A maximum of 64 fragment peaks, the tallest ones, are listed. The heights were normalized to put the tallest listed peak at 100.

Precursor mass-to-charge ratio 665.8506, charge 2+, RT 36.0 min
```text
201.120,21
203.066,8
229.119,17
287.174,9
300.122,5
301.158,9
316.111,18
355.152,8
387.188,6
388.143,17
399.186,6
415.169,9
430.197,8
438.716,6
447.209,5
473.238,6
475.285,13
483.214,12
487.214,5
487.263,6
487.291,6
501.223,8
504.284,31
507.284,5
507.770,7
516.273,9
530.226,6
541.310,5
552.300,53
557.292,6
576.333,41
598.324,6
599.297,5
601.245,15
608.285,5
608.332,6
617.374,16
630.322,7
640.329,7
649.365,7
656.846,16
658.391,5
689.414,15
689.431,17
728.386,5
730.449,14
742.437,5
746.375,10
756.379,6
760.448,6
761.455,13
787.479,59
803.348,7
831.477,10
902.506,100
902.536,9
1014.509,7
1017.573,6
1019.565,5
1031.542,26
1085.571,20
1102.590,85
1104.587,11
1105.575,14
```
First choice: DLAEDGLLSNKR, 0.99
Elemental formula: C55H95N17O21
Calculated monoisotopic mass: 1329.6888 Da
Bond coverage: 8 of 11
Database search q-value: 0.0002
Protein's organism: Caulobacter vibrioides
Neutral mass: 1329.687 Da
Cleavage: one end was not made by the enzyme
Order not fixed by the main ion series: S9-R12
Peak assignments:
201.120: a2+
229.119: b2+
316.111: internal AED
487.263: y4-NH3+
504.284: y4+
507.770: y9-NH3++
516.273: y9++
601.245: b6+
608.332: y11++
617.374: y5+
656.846: precursor-H2O++
730.449: y6+
787.479: y7+
902.506: y8+
1014.509: y9-NH3+
1031.542: y9+
1085.571: y10-NH3+
1102.590: y10+

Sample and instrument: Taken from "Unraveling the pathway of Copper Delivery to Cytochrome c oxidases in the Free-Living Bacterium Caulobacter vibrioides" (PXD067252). The sample derives from Caulobacter vibrioides NA1000. Experimental condition: strain: NA1000; material: whole cells. The proteins were cleaved with trypsin. Instrument used: timsTOF Pro.